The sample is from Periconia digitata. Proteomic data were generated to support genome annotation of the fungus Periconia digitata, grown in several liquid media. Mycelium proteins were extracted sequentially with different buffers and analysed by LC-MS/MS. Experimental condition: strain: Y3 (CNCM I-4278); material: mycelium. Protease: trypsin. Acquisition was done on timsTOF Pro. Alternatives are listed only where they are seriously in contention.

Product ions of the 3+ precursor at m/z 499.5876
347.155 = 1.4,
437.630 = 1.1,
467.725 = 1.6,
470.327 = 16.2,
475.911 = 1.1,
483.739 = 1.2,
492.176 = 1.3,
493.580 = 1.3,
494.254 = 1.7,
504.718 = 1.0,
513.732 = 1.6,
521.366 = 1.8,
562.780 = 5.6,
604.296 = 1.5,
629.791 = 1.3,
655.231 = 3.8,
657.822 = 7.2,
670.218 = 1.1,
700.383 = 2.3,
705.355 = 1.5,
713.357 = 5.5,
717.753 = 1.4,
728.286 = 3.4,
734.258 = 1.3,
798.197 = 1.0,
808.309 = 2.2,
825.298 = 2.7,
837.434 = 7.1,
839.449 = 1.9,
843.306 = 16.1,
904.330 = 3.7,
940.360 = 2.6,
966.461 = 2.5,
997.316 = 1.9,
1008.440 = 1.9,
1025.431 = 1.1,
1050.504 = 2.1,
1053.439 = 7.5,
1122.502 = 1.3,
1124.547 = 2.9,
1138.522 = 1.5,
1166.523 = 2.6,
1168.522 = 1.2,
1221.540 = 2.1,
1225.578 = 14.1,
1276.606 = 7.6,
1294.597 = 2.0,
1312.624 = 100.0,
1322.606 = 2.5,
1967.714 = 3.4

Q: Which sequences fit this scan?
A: AISTGTEHDDPILK
Match confidence: confident

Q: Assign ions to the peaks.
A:
- y12+, 1312.624
- y4+, 470.327
- y11+, 1225.578
- y7+, 837.434
- y10++, 562.780
- y13++, 713.357
- y10+, 1124.547
- y8+, 966.461
- y6+, 700.383
- y9-NH3+, 1050.504
- y12-H2O+, 1294.597
- y11-H2O++, 604.296
- internal STGT, 347.155
- p-H2O+++, 493.580
- y8++, 483.739

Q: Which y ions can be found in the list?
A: y4, y6, y7, y8, y10, y11, y12 and y13.

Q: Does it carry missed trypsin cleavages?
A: None present.

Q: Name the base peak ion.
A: At m/z 1312.624: y12+, corresponding to the last 12 residues (STGTEHDDPILK), charge 1+.